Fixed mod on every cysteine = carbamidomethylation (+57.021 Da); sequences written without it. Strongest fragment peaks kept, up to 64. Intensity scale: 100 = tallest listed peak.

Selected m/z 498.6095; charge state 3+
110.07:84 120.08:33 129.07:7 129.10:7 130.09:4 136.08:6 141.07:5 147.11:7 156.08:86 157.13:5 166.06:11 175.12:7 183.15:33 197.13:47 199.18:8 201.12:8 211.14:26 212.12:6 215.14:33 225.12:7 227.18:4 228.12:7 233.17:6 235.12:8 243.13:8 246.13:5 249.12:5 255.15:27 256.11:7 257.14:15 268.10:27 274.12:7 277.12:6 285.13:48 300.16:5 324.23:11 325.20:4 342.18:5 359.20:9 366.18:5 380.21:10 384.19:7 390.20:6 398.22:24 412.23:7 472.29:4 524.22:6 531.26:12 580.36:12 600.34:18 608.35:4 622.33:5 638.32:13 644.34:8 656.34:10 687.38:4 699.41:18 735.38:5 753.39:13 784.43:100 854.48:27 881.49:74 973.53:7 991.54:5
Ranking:
  ELLFHPLLFEVH [99%]
Modifications: none; Elemental formula: C74H108N16O17; Precursor error: -0.8 ppm; Share of listed intensity explained: 42%; Cleavages seen: 9 of 11; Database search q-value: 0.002; Observed mass: 1492.807 Da; Cleavage: one end was not made by the enzyme; Residues the ladder does not order: E1-L2, P6-L7
Marked peaks:
110.07 84 H immonium
120.08 33 F immonium
129.07 7 none
129.10 7 none
130.09 4 none
136.08 6 none
141.07 5 none
147.11 7 none
156.08 86 y1
157.13 5 none
166.06 11 none
175.12 7 none
183.15 33 none
197.13 47 none
199.18 8 none
201.12 8 none
211.14 26 none
212.12 6 none
215.14 33 a2
225.12 7 b2-H2O
227.18 4 none
228.12 7 none
233.17 6 none
235.12 8 none
243.13 8 b2
246.13 5 none
249.12 5 none
255.15 27 y2
256.11 7 none
257.14 15 none
268.10 27 none
274.12 7 none
277.12 6 none
285.13 48 none
300.16 5 none
324.23 11 internal PLL
325.20 4 none
342.18 5 none
359.20 9 none
366.18 5 y3-H2O
380.21 10 y9(3+)
384.19 7 y3
390.20 6 internal LFE
398.22 24 internal LFH
412.23 7 none
472.29 4 none
524.22 6 none
531.26 12 y4
580.36 12 none
600.34 18 internal PLLFE
608.35 4 none
622.33 5 b5-H2O
638.32 13 none
644.34 8 y5
656.34 10 none
687.38 4 none
699.41 18 internal PLLFEV
735.38 5 none
753.39 13 none
784.43 100 none
854.48 27 y7
881.49 74 none
973.53 7 y8-H2O
991.54 5 y8

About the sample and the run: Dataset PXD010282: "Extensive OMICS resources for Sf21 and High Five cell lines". The study covers Spodoptera frugiperda and Trichoplusia ni. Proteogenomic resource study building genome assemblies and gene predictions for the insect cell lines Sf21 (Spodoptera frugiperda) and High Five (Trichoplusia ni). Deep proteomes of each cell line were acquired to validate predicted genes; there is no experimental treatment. Experimental condition: strain: Sf21; material: cells; extract: tryptic peptides, high pH reversed-phase prefractionated; method: MaxQuant Andromeda peak list, HCD FTMS. The enzyme used for digestion was trypsin. Fragments with a clear isotope pattern were recalculated as singly charged ions.